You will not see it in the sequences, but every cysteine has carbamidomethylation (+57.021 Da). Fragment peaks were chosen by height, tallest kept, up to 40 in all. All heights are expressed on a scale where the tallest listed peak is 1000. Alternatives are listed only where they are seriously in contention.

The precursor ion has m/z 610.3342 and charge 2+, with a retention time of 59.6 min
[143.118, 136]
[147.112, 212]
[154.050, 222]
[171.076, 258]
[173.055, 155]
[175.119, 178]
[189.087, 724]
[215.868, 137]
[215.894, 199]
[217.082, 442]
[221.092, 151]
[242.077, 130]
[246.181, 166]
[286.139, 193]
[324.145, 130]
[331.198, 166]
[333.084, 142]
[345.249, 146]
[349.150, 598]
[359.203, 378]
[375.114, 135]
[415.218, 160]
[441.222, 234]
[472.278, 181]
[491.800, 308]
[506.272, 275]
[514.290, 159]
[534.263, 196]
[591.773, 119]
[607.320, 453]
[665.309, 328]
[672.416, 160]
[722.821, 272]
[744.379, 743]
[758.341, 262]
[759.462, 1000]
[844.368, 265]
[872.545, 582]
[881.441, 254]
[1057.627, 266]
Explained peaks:
mz,ion
147.112,y1 +K
472.278,y4 +PVE
286.139,b3 +VAD
143.118,a2
Rank 1: VADVYSLPVEK, strong
Modified residues: none; Elemental formula: C56H90N12O18; Calculated mass: 1218.6496 Da; Error: +3.5 ppm; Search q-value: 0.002; Protein: Ubiquitin carboxyl-terminal hydrolase 40 (USP40, A0A3Q1LLS6); Organism: Bos taurus; Neutral mass: 1218.654 Da
Probable second peptide in the scan: SEDGSDCGDADFDWHHTFPSR (4+, m/z 610.24): y1 175.119, b2 217.082, y3 359.203, y4 506.272, y5 607.320, y6 744.379, y7 881.441

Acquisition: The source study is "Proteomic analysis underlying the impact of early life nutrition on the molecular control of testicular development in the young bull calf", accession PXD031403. The biological source of the sample is Bos taurus. Proteins were proteolysed with trypsin. The fragmentation method was HCD, and the measurements were made on Q Exactive.